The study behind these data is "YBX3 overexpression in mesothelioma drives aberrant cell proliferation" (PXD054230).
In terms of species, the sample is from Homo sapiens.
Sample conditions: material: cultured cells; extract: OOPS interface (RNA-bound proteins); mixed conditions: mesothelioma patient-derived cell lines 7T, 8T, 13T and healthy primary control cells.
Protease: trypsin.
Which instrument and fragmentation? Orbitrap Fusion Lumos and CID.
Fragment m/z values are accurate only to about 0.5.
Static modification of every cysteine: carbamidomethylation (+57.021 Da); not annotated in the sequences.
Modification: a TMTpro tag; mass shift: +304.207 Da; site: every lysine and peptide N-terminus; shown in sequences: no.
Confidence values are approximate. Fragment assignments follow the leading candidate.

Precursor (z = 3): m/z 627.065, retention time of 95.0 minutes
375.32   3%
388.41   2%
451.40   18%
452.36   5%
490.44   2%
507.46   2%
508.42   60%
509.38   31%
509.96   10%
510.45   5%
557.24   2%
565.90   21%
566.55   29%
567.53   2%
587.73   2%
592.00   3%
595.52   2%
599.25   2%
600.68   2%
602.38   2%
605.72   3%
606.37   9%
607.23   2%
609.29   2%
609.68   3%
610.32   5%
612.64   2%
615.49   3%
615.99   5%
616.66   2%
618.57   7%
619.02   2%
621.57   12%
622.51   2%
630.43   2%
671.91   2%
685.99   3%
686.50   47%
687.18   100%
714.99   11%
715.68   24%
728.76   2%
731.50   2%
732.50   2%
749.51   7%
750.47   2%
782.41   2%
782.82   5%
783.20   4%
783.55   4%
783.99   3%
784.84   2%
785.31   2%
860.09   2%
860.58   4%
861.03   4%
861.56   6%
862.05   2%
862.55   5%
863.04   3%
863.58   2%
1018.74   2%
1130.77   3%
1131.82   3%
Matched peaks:
* 451.40 = y1
* 452.36 = y1 13C
* 490.44 = y2-H2O
* 508.42 = y2
* 565.90 = b8++ or y8-H2O++
* 618.57 = b3
* 621.57 = y3
* 622.51 = y3 13C
* 686.50 = b10++
* 714.99 = b11++
* 749.51 = y4
* 750.47 = y4 13C
* 1130.77 = b8
Possible sequences: {"VLTLSQAIQLGK": "confident, 99%"}
Molecular formula: C73[13C]14H153N17[15N]4O23
Calculated mass: 1878.1799 Da
Explained intensity: 38%
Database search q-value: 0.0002
From protein: Microtubule-actin cross-linking factor 1, isoforms 1/2/3/4/5 (MACF1, Q9UPN3)
Location: 2668-2679
Measured neutral mass: 1878.173 Da
Order not shown by the fragments: V1-T3, L4-I8